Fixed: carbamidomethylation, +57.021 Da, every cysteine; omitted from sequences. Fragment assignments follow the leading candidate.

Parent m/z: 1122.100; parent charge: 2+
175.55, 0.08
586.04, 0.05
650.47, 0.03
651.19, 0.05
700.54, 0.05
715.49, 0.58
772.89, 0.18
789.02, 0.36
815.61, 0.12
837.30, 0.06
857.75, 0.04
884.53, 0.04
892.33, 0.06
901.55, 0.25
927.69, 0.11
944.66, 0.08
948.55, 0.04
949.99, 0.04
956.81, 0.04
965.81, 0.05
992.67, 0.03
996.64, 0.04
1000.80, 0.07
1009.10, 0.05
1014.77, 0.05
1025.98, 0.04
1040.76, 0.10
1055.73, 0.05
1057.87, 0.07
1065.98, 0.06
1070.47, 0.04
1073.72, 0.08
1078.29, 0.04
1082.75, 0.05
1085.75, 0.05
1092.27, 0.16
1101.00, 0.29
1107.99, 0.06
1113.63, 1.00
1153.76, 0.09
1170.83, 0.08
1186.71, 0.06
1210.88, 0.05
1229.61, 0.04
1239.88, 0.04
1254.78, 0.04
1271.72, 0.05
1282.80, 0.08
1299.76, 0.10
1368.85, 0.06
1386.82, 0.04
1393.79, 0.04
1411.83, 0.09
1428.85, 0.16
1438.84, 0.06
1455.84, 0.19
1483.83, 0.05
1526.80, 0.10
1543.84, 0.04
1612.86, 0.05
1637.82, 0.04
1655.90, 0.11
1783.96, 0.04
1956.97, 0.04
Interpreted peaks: 586.04 is y10++ | 700.54 is b6+ | 772.89 is y13++ | 815.61 is b7+ | 837.30 is y14++ | 965.81 is y16++ | 1009.10 is y17++ | 1040.76 is y9-NH3+ | 1055.73 is b9-H2O+ | 1057.87 is y9+ | 1073.72 is b9+ | 1153.76 is y10-NH3+ | 1170.83 is y10+ | 1186.71 is b10+ | 1271.72 is a11+ | 1282.80 is b11-NH3+ or y11-NH3+ | 1299.76 is b11+ or y11+ | 1411.83 is y12-NH3+ | 1428.85 is y12+ | 1438.84 is b12-NH3+ | 1455.84 is b12+ | 1526.80 is y13-NH3+ | 1543.84 is y13+ | 1655.90 is y14-NH3+ | 1783.96 is y15-NH3+
Possible peptides:
1. ILSEKEDEELLRPVTTSQR, probability 98%
Modified residues: none
Elemental formula: C95H163N27O35
Theoretical neutral mass: 2242.1805 Da
Cleavages seen: 8 of 18
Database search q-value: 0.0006
From protein: Titin (TTN, A0ABM5EUM0)

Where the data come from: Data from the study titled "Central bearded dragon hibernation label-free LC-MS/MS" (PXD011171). The sample comes from Pogona vitticeps. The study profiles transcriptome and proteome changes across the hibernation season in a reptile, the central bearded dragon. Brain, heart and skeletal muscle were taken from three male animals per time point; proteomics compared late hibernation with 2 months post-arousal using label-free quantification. The protein sample was treated with trypsin for digestion. Source instrument: Orbitrap Fusion Lumos. The fragment scans are low resolution (about ±0.5 m/z).